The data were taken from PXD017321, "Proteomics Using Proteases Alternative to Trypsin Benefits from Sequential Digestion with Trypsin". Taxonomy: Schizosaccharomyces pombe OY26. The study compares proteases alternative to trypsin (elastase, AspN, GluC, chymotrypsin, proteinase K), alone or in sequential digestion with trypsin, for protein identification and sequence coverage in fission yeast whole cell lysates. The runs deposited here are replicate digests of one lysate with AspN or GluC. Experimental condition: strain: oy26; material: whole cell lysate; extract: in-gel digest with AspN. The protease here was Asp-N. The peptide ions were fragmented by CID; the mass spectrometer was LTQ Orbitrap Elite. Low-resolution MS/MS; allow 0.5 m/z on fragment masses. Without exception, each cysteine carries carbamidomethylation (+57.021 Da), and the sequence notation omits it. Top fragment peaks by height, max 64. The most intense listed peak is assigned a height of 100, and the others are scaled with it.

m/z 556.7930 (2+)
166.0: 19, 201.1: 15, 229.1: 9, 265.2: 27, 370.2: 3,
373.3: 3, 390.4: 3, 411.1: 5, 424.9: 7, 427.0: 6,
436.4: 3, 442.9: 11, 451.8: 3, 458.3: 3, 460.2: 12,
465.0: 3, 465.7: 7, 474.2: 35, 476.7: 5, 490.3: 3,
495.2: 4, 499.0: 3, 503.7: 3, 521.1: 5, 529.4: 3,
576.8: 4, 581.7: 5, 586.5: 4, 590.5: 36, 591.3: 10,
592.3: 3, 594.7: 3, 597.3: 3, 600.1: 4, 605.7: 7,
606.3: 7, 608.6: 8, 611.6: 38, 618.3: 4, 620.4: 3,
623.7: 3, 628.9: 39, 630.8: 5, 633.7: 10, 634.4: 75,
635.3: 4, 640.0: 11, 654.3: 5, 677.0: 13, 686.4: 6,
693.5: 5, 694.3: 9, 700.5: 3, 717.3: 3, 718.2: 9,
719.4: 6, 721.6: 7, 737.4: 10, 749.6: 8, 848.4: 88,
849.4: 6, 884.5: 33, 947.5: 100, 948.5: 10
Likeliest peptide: DIFNKMVVF (99%)
Explained intensity: 47%
Cleavages seen: 6 of 8
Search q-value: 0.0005
Precursor neutral mass: 1111.571 Da
Order not shown by the fragments: D1-I2, M6-V7
Identified fragments:
166.0 → y1
265.2 → y2
495.2 → y4
737.4 → y6
884.5 → y7
442.9 → y7(2+)
229.1 → b2
490.3 → b4
618.3 → b5
848.4 → b7
947.5 → b8
474.2 → b8(2+)
606.3 → y5-NH3
201.1 → a2
849.4 → b7 isotope
948.5 → b8 isotope